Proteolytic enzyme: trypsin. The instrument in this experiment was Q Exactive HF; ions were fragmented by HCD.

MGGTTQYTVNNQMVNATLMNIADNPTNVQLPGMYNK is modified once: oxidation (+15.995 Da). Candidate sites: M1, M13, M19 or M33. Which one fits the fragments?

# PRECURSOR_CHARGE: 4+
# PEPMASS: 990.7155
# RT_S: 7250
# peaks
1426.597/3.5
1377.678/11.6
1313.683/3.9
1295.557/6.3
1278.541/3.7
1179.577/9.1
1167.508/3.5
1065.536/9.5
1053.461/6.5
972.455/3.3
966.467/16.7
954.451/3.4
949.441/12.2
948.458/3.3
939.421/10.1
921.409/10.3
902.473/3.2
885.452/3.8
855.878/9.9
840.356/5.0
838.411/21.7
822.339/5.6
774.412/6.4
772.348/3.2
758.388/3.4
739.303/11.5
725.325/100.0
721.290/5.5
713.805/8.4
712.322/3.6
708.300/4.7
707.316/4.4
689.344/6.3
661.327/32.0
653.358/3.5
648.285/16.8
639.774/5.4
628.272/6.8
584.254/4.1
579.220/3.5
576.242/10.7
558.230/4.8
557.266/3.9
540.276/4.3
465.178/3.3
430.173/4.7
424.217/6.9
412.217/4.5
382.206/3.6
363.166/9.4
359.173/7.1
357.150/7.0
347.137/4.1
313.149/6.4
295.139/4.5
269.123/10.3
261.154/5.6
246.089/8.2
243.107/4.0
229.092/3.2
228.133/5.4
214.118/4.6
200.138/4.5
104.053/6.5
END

The modification lies on M33, hence MGGTTQYTVNNQMVNATLMNIADNPTNVQLPGM(ox)YNK. There is a fit between y6 at 725.325, y7 at 838.411 and y8 at 966.467 and M33, and none between y6 at 725.325, y7 at 838.411 and y8 at 966.467 and M19. There is a fit between y6 at 725.325, y7 at 838.411 and y8 at 966.467 and M33, and none between y6 at 725.325, y7 at 838.411 and y8 at 966.467 and M13. For y6 at 725.325, y7 at 838.411 and y8 at 966.467, M33 gives a match and placement on M1 gives none.

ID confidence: 99%
Labelled peaks: imm. M 104.053, internal NI-CO 200.138, internal VN 214.118, internal NI 228.133, internal NN 229.092, internal NQ 243.107, b3 246.089, y2 261.154, internal NPT-H2O 295.139, internal NPT 313.149, b4 347.137, internal NNQ 357.150, internal QMV 359.173, y6++ 363.166, internal PTNV 412.217, y3 424.217, b5-H2O 430.173, internal PGM(ox)Y 465.178, internal PTNVQ 540.276, b6-H2O 558.230, b6 576.242, internal PGM(ox)YN 579.220, y5 628.272, internal PTNVQL 653.358, y6-CH4SO 661.327, y12++ 689.344, y6-NH3 708.300, b7-H2O 721.290, y6 725.325, b7 739.303, y7-CH4SO 774.412, b8-H2O 822.339, y7 838.411, b8 840.356, y8-CH4SO 902.473, b9-H2O 921.409, b9 939.421, y8-NH3 949.441, y8 966.467, b10 1053.461, y9 1065.536, b11 1167.508, y10 1179.577, b12-NH3 1278.541, b12 1295.557, y12-CH4SO 1313.683, y12 1377.678, b13 1426.597